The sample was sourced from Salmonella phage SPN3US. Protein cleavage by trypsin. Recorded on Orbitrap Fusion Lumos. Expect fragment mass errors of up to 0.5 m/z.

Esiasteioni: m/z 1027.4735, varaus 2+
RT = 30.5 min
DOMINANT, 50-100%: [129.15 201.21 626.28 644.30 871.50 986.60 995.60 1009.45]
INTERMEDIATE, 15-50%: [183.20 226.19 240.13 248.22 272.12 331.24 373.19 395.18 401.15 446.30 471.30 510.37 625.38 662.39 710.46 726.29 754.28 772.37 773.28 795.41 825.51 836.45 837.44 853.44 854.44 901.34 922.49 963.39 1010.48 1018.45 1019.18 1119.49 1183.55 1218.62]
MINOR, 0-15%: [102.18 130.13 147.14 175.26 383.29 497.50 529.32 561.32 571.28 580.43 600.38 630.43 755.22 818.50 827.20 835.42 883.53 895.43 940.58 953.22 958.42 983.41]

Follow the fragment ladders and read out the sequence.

The precursor has m/z 1027.4735 and charge 2+, which gives a neutral mass of 2052.932 Da.

Reading from the C-terminal end, the y series starts at water plus a proton (19.018):
y1 147.14: +128.12 = K/Q
y2 248.22: +101.08 = T
y3 395.18: +146.96 = a gap consistent with F, or M(+15.99)
y4 510.37: +115.19 = D
y5 625.38: +115.01 = D
y6 726.29: +100.91 = T
y(n) 1183.55: +457.26 = unidentified residues
Gap between the last y ion and the whole peptide (MH+): 870.39 = unidentified residues

b ladder, starting at 1.007 for a proton, read from the N-terminus:
b2 201.21: +200.20 = possibly A + E, or L/I + S, or T + V
b3 272.12: +70.91 = A
b4 401.15: +129.03 = E
b5 529.32: +128.17 = K/Q
b6 644.30: +114.98 = D
b7 772.37: +128.07 = K/Q
b8 871.50: +99.13 = V
b9 958.42: +86.92 = S

The complement of y 726.29 lies 370.24 from b 958.42: unidentified residues

These singly charged ions give only part of the sequence: [200.20]AE(K/Q)D(K/Q)VS[370.24]TDD[146.96]T(K/Q).

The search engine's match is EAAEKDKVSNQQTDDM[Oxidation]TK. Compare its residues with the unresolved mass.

Gap 200.20 -> EA (200.080)
Gap 370.24 -> NQQ (370.160)
Gap 146.96 -> M[Oxidation] (147.035)
The whole peptide comes to 2052.927 Da, against 2052.932 measured.

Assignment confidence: high, 99%
Peak labels: y1 = 147.14; y2 = 248.22; y3 = 395.18; y4 = 510.37; y5 = 625.38; y6 = 726.29; y10 = 1183.55; y17 2+ = 963.39; b2 = 201.21; b3 = 272.12; b4 = 401.15; b5 = 529.32; b6 = 644.30; b7 = 772.37; b8 = 871.50; b9 = 958.42; y1-H2O = 129.15; y7-H2O = 836.45; y14-H2O 2+ = 818.50; b2-H2O = 183.20; b4-H2O = 383.29; b6-H2O = 626.28; b8-H2O = 853.44; b9-H2O = 940.58; a1 = 102.18; a4 = 373.19; precursor-H2O 2+ = 1018.45; b7 isotope = 773.28